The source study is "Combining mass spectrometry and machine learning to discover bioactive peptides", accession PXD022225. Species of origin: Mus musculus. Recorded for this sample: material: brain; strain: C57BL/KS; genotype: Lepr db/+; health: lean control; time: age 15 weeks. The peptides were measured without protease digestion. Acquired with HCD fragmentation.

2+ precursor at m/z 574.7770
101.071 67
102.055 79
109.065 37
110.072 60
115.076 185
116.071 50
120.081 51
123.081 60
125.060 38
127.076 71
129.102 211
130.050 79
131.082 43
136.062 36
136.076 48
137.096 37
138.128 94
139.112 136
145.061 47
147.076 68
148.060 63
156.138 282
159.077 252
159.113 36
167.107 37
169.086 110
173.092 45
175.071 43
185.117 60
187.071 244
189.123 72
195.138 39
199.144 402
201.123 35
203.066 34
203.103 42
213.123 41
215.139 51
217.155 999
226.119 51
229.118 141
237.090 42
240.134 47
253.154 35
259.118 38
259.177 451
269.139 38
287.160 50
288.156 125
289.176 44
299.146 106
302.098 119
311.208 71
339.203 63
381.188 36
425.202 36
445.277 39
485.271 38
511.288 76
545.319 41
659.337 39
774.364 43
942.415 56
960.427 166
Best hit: DADSSVEKQVA
Estimated probability: 0.90
Lower-ranked matches: none
Modifications: none | Elemental formula: C46H77N13O21 | Theoretical neutral mass: 1147.5357 Da | Precursor error: +3.3 ppm | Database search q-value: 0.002 | Protein match: Protachykinin-1 (Tac1, P41539) | Protein positions: 72-82 | Precursor neutral mass: 1147.539 Da
Fragment annotation: imm Q at 101.07 | imm E at 102.06 | a2 at 159.08 | b2 at 187.07 | y2 at 189.12 | b3 at 302.10 | y4 at 445.28 | b9-H2O at 942.42 | b9 at 960.43